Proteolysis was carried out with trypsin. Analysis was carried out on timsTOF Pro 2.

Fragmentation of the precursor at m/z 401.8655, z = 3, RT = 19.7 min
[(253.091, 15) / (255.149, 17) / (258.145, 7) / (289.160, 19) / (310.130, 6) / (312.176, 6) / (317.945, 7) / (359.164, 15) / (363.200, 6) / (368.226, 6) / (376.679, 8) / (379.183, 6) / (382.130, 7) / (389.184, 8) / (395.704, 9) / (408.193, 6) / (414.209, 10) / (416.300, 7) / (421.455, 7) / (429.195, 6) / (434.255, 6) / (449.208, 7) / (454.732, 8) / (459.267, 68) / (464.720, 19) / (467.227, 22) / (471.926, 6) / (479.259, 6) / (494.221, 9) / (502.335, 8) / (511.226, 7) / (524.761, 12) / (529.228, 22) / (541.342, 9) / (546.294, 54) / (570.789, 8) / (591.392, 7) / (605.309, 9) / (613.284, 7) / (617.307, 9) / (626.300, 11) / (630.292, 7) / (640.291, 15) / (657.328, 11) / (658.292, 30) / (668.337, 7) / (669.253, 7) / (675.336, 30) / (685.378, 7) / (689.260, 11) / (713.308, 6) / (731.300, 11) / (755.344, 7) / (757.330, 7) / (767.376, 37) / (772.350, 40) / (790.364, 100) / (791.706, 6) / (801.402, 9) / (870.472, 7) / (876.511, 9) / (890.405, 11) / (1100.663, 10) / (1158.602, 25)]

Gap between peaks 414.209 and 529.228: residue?
Difference 115.019, in line with aspartate (D) (residue mass 115.027).

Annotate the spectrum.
{"289.160": "y2 +NR", "459.267": "y4 +GL", "546.294": "y5 +S", "675.336": "y6 +E", "790.364": "y7 +D", "414.209": "b3 +YLH", "529.228": "b4 +D", "658.292": "b5 +E", "657.328": "y6-18", "772.350": "y7-18", "511.226": "b4-18", "449.208": "b8-18^2+", "253.091": "int HD", "258.145": "int SGL", "382.130": "int HDE"}

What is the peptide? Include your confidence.
YLHDESGLNR [high, 90%]

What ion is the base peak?
Identity of m/z 790.364: y7 - the last 7 residues (DESGLNR), charge 1+.

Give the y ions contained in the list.
y2, y4, y5, y6 and y7.

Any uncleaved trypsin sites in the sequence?
Zero.

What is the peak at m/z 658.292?
m/z 658.292 is b5: the first 5 residues (YLHDE), charge 1+.